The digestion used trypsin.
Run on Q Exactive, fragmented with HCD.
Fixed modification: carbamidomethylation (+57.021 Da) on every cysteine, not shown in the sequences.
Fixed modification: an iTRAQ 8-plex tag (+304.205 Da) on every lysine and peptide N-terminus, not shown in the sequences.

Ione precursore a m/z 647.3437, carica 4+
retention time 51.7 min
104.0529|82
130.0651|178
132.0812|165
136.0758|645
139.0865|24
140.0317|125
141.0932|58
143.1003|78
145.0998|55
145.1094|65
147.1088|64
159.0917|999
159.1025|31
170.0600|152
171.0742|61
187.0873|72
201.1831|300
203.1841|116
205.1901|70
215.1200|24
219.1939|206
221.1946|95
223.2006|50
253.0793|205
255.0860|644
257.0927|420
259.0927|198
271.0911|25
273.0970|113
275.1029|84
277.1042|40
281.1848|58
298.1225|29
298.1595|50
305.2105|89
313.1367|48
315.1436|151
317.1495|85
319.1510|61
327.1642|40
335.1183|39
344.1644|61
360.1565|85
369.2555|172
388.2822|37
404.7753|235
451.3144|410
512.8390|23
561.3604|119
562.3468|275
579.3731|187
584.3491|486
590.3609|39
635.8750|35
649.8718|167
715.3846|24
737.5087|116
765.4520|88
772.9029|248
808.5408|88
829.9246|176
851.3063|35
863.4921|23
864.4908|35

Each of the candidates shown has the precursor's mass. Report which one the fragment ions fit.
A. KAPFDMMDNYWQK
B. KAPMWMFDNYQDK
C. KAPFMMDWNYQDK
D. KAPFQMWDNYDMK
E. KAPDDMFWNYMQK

KAPFDMMDNYWQK, option A. Matched b and y ions per candidate: 12 for A, 5 for B, 6 for C, 5 for D and 6 for E.

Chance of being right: 99%
Annotation: {"104.0529": "immonium M", "136.0758": "immonium Y", "159.0917": "immonium W", "305.2105": "tag ion", "315.1436": "internal-WQ", "369.2555": "b1++", "404.7753": "b2++", "451.3144": "y1", "561.3604": "y2-H2O", "562.3468": "y2-NH3", "579.3731": "y2", "584.3491": "b5++", "649.8718": "b6++", "715.3846": "b7++", "737.5087": "b1", "765.4520": "y3", "772.9029": "b8++", "808.5408": "b2", "829.9246": "b9++"}